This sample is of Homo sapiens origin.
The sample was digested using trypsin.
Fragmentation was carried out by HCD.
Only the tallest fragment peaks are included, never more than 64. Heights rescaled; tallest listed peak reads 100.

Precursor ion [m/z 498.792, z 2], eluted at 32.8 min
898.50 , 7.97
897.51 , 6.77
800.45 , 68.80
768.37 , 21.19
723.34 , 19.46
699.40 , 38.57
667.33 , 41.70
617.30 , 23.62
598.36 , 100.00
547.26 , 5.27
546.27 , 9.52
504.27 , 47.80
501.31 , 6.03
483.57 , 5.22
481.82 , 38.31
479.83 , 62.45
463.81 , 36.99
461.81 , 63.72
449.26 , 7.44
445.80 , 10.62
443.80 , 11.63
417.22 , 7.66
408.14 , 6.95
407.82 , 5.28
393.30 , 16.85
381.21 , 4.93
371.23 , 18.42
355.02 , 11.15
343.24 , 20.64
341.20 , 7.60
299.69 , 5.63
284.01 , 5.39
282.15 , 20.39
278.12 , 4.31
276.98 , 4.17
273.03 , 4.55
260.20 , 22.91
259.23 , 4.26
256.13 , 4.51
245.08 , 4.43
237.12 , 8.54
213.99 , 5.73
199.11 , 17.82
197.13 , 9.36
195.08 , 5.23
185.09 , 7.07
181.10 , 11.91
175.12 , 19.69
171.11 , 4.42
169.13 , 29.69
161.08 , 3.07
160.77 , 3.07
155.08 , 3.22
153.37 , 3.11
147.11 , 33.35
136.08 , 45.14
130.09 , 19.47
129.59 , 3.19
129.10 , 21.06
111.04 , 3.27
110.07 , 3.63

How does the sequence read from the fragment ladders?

The precursor appears at m/z 498.792 with charge 2+; its neutral mass is 995.569 Da.

y ladder, read from the C-terminal end, beginning with water plus a proton (19.018):
y1 147.11: +128.09 = K
y3 343.24: +196.13 = possibly P + V
y5 501.31: +158.07 = possibly A + S, or G + T
y6 598.36: +97.05 = P
y7 699.40: +101.04 = T
y8 800.45: +101.05 = T
y9 897.51: +97.06 = P
Going from the last y ion to the whole peptide (MH+): 99.07 = V

Partial sequence: VPTTP[158.07][196.13]K.

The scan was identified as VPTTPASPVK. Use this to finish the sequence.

158.07 Da is AS, whose residues add up to 158.069.
196.13 Da is PV, whose residues add up to 196.121.
The peptide's calculated mass is 995.565 Da.

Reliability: 99%
Peak identities:
  129.10 y_1-H2O
  130.09 y_1-NH3
  147.11 y_1
  169.13 a_2
  197.13 b_2
  256.13 internal PAS
  299.69 y_6 2+
  341.20 y_7-H2O 2+
  343.24 y_3
  381.21 b_4-H2O
  449.26 y_9 2+
  501.31 y_5
  598.36 y_6
  699.40 y_7
  800.45 y_8
  897.51 y_9